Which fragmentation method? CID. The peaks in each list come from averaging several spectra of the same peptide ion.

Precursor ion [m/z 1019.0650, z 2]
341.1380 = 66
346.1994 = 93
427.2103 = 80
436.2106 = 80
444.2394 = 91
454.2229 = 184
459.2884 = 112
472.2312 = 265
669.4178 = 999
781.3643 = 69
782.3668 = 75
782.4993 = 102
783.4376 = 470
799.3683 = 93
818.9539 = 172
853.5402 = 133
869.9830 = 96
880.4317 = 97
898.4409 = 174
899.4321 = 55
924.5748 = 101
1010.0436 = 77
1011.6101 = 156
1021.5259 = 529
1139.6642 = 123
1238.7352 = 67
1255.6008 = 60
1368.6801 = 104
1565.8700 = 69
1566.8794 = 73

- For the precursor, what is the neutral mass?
  By the relation M = (m/z − 1.00728) × 2, M is 2036.115 Da.

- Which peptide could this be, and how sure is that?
  EGLTAPTEVQSAAIPIIAQK 99%

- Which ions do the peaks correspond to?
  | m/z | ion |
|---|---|
| 346.1994 | y3 |
| 459.2884 | y4 |
| 669.4178 | y6 |
| 782.4993 | y7 |
| 853.5402 | y8 |
| 924.5748 | y9 |
| 1011.6101 | y10 |
| 1139.6642 | y11 |
| 1238.7352 | y12 |
| 1565.8700 | y15 |
| 783.4376 | y15 2+ |
| 818.9539 | y16 2+ |
| 472.2312 | b5 |
| 799.3683 | b8 |
| 898.4409 | b9 |
| 1255.6008 | b13 |
| 1368.6801 | b14 |
| 454.2229 | b5-H2O |
| 781.3643 | b8-H2O |
| 880.4317 | b9-H2O |
| 444.2394 | a5 |
| 1010.0436 | prec-H2O 2+ |
| 427.2103 | int(PTEV) |
| 899.4321 | b9 13C |
| 1566.8794 | y15 13C |

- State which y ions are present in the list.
  y3, y4, y6, y7, y8, y9, y10, y11, y12, y15 and y16.

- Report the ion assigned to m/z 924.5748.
  For m/z 924.5748, the assignment is y9: the last 9 residues (AAIPIIAQK), charge 1+.

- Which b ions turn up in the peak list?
  b5, b8, b9, b13 and b14.

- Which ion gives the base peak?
  The identity of the m/z 669.4178 peak is y6: the last 6 residues (PIIAQK), charge 1+.